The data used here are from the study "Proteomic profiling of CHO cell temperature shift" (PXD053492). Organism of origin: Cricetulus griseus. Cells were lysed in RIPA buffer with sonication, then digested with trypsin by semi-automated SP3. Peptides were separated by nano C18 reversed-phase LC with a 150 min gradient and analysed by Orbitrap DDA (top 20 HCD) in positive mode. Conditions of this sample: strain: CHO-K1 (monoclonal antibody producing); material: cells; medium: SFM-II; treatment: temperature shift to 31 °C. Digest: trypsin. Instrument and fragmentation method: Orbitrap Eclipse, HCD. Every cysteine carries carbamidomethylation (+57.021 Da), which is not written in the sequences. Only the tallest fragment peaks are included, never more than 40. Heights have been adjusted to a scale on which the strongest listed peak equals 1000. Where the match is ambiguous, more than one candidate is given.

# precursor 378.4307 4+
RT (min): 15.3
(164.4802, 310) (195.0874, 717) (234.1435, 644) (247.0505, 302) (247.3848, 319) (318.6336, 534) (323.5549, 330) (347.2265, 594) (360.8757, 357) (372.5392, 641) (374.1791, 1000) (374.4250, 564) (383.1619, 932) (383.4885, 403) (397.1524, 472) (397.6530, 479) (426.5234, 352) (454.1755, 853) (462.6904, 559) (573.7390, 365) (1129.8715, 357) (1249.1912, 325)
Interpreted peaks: precursor-NH3++++ (374.1791); b8++ (454.1755); b2 (195.0874); y2 (234.1435); y3 (347.2265); b7++ isotope (397.6530); b7++ (397.1524); b10-H2O++ (573.7390); b11+++ (426.5234)
Sequence: HGTCAHENKELSK 0.90
Chemical formula: C61H99N21O22S | Theoretical neutral mass: 1509.6994 Da | Mass error: -3.8 ppm | Bonds covered: 5 of 12 | Stretches of unproven order: H1-G2, T3-E7, K9-E10, S12-K13